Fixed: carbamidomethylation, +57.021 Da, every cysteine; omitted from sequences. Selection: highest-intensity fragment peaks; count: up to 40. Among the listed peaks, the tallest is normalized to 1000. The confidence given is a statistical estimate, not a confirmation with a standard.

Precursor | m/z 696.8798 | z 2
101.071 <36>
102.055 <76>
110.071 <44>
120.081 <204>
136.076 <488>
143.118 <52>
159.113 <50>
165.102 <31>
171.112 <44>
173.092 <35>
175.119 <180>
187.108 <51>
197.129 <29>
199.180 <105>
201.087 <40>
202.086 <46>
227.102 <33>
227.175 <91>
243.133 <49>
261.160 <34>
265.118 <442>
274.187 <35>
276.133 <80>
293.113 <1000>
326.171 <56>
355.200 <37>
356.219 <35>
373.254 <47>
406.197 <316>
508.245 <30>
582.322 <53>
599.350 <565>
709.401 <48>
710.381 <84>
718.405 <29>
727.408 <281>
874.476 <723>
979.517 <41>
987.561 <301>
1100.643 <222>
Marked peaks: y1 +R (175.119); y2 +V (274.187); y3 +V (373.254); y5 +PE (599.350); y6 +Q (727.408); y7 +F (874.476); y8 +L (987.561); y9 +L (1100.643); b2 +YE (293.113); b3 +L (406.197); y5-NH3 (582.322); y6-H2O (709.401); y6-NH3 (710.381); y6-H2O++ (355.200); a2 (265.118); internal-LL-CO (199.180); internal-PE (227.102); internal-LL (227.175); internal-EL (243.133); internal-LF (261.160); internal-FQ (276.133); internal-PEV (326.171); internal-ELL (356.219); Imm-Q (101.071); Imm-E (102.055); Imm-F (120.081); Imm-Y (136.076)
Rank 1: YELLFQPEVVR
Confidence: high
Competing matches: none close
PTMs: none; Formula: C66H101N15O18; Monoisotopic mass: 1391.7449 Da; Mass error: +0.1 ppm; Share of listed intensity explained: 92%; Cleavages seen: 8 of 10; Protein's organism: Homo sapiens; Order not fixed by the main ion series: Y1-E2, P7-E8

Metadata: Organism: Homo sapiens. Experimental condition: run type: fraction series; strain: HCCLM3; material: cells; health: hepatocellular carcinoma; method: Q Exactive, data-dependent LC-MS/MS. Fragmentation was carried out by HCD.